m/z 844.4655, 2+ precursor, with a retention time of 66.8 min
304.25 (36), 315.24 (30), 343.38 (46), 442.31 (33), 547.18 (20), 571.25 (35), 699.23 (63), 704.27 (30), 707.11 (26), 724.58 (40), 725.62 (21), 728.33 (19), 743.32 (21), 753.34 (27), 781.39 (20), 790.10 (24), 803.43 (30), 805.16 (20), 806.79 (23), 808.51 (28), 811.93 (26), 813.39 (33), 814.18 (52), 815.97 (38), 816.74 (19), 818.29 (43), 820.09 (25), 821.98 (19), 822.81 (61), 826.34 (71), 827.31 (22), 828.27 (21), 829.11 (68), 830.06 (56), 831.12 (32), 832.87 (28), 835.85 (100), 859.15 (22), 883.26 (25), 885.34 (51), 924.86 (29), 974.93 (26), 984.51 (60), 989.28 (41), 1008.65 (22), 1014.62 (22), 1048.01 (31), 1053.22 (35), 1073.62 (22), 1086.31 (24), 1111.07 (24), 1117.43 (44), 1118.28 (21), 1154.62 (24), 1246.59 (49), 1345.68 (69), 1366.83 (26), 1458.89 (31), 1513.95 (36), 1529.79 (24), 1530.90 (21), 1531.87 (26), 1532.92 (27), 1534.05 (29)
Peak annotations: y2 +ER = 304.25 | y6 = 704.27 | y7 +V = 803.43 | y8 +W = 989.28 | y9 +Q = 1117.43 | y10 +E = 1246.59 | y11 +V = 1345.68 | b1 +(+229.16)-L = 343.38 | b2 +V = 442.31 | b3 +E = 571.25 | b4 +Q = 699.23 | b5 +W = 885.34 | b6 +V = 984.51 | b8 +GL = 1154.62 | b11 +TEE = 1513.95 | b10-H2O = 1366.83 | a1 = 315.24 | precursor-H2O++ = 835.85 | y9 13C = 1118.28
Candidate: (+229.16)-LVEQWVGLTEER (0.99)
Modified residues: a TMT 6/10/11-plex tag on the N-terminus | Molecular formula: C73[13C]4H123N18[15N]O23 | Calculated mass: 1686.9144 Da | Intensity explained: 38% | Backbone bonds with an ion: 9 of 11 | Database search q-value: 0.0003 | From protein: Kinesin-like protein KIF13A (Kif13a, Q9EQW7) | Position in protein: 1120-1131 | Precursor neutral mass: 1686.916 Da | Residues the ladder does not order: G7-L8, T9-E10

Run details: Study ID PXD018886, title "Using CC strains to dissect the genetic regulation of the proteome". Sampled organism(s): Mus musculus. Liver proteomes from male and female mice of 58 Collaborative Cross inbred strains were profiled to study genetic and sex regulation of protein abundance and map protein QTLs. Samples were multiplexed in twelve TMT11plex sets with a pooled reference channel, each fractionated before LC-MS/MS. Experimental condition: material: liver; strain: Collaborative Cross inbred strains (mixed); mixed: 10 Collaborative Cross mice of both sexes plus pooled reference channel. The peptides result from digestion with trypsin. Instrument: Orbitrap Fusion Lumos, CID. Fragment masses are of low resolution, good to about 0.5 m/z.